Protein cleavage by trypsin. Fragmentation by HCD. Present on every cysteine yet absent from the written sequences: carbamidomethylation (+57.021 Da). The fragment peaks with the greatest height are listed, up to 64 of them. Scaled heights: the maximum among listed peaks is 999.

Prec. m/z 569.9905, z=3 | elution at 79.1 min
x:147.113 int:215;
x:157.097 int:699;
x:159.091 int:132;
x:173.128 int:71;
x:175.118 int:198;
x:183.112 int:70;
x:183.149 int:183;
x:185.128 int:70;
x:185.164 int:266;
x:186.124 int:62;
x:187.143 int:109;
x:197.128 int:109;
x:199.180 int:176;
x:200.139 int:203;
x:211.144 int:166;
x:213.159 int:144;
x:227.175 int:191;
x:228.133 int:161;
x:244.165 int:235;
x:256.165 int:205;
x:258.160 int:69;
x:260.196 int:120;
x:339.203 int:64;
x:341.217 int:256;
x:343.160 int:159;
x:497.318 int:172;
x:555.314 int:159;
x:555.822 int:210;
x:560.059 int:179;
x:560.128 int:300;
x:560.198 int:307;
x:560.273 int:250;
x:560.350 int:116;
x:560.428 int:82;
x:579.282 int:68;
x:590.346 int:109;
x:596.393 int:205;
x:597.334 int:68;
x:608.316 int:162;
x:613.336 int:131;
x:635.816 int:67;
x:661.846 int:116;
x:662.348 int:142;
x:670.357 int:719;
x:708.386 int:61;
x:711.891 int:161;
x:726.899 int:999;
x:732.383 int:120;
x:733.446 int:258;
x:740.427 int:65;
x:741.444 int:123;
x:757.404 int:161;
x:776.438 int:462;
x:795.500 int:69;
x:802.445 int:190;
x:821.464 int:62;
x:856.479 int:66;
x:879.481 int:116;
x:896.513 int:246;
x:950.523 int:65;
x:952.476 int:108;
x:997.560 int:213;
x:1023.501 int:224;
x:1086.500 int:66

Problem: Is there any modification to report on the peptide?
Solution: Yes: carbamylation on the N-terminus.

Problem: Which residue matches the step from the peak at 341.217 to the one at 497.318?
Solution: The residue matching the gap of 156.101 is arginine (R), residue mass 156.101.

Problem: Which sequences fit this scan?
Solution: [Carbamyl]-LVINDLTYHVRPPK (confidence 0.99)

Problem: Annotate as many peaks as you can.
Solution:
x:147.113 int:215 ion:y(1);
x:157.097 int:699 ion:b(1);
x:159.091 int:132 ion:unknown;
x:173.128 int:71 ion:unknown;
x:175.118 int:198 ion:unknown;
x:183.112 int:70 ion:unknown;
x:183.149 int:183 ion:unknown;
x:185.128 int:70 ion:unknown;
x:185.164 int:266 ion:internal-VI-CO;
x:186.124 int:62 ion:unknown;
x:187.143 int:109 ion:unknown;
x:197.128 int:109 ion:unknown;
x:199.180 int:176 ion:unknown;
x:200.139 int:203 ion:internal-IN-CO;
x:211.144 int:166 ion:unknown;
x:213.159 int:144 ion:internal-VI;
x:227.175 int:191 ion:unknown;
x:228.133 int:161 ion:internal-IN;
x:244.165 int:235 ion:y(2);
x:256.165 int:205 ion:b(2);
x:258.160 int:69 ion:unknown;
x:260.196 int:120 ion:unknown;
x:339.203 int:64 ion:unknown;
x:341.217 int:256 ion:y(3);
x:343.160 int:159 ion:internal-IND;
x:497.318 int:172 ion:y(4);
x:555.314 int:159 ion:unknown;
x:555.822 int:210 ion:y(9)^2;
x:560.059 int:179 ion:unknown;
x:560.128 int:300 ion:unknown;
x:560.198 int:307 ion:unknown;
x:560.273 int:250 ion:unknown;
x:560.350 int:116 ion:unknown;
x:560.428 int:82 ion:unknown;
x:579.282 int:68 ion:unknown;
x:590.346 int:109 ion:unknown;
x:596.393 int:205 ion:y(5);
x:597.334 int:68 ion:unknown;
x:608.316 int:162 ion:unknown;
x:613.336 int:131 ion:y(10)^2;
x:635.816 int:67 ion:unknown;
x:661.846 int:116 ion:y(11)-NH3^2;
x:662.348 int:142 ion:y(11)-NH3^2 iso1;
x:670.357 int:719 ion:y(11)^2;
x:708.386 int:61 ion:unknown;
x:711.891 int:161 ion:unknown;
x:726.899 int:999 ion:y(12)^2;
x:732.383 int:120 ion:unknown;
x:733.446 int:258 ion:y(6);
x:740.427 int:65 ion:unknown;
x:741.444 int:123 ion:unknown;
x:757.404 int:161 ion:unknown;
x:776.438 int:462 ion:y(13)^2;
x:795.500 int:69 ion:unknown;
x:802.445 int:190 ion:unknown;
x:821.464 int:62 ion:unknown;
x:856.479 int:66 ion:unknown;
x:879.481 int:116 ion:y(7)-NH3;
x:896.513 int:246 ion:y(7);
x:950.523 int:65 ion:unknown;
x:952.476 int:108 ion:unknown;
x:997.560 int:213 ion:y(8);
x:1023.501 int:224 ion:unknown;
x:1086.500 int:66 ion:unknown